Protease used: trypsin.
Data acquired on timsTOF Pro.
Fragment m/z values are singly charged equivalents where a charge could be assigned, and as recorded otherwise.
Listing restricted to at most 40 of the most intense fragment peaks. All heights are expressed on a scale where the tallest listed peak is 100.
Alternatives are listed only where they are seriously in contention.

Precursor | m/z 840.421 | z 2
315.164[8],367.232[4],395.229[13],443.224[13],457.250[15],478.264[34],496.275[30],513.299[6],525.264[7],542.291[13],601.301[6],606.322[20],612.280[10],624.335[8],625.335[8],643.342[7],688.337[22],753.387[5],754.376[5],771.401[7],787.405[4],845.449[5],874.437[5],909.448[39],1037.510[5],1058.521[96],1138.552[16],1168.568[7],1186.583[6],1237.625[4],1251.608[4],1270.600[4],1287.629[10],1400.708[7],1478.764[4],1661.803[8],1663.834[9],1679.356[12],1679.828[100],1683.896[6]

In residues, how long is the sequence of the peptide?
Number of residues: 15.

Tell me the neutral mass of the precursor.
Applying (m/z − 1.00728) × 2 yields 1678.827 Da.

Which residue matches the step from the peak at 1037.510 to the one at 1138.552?
The separation is 101.042, consistent with threonine (T) at residue mass 101.048.

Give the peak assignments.
| m/z | ion |
|---|---|
| 612.280 | y5 |
| 909.448 | y8 |
| 1037.510 | y9 |
| 1138.552 | y10 |
| 1237.625 | y11 |
| 1478.764 | y13 |
| 315.164 | b3 |
| 443.224 | b4 |
| 542.291 | b5 |
| 643.342 | b6 |
| 771.401 | b7 |
| 845.449 | y8-CH4SO |
| 525.264 | b5-NH3 |
| 625.335 | b6-H2O |
| 753.387 | b7-H2O |
| 754.376 | b7-NH3 |

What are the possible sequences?
SNLQVTQPTVGM[Oxidation]NFK (firm, 99%)

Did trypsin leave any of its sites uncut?
Missed cleavages: none.

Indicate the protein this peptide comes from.
Small ribosomal subunit protein eS17 (Rps17, P63276), residues 115 to 129.

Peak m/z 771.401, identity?
m/z 771.401 is identified as b7, representing the first 7 residues (SNLQVTQ), charge 1+.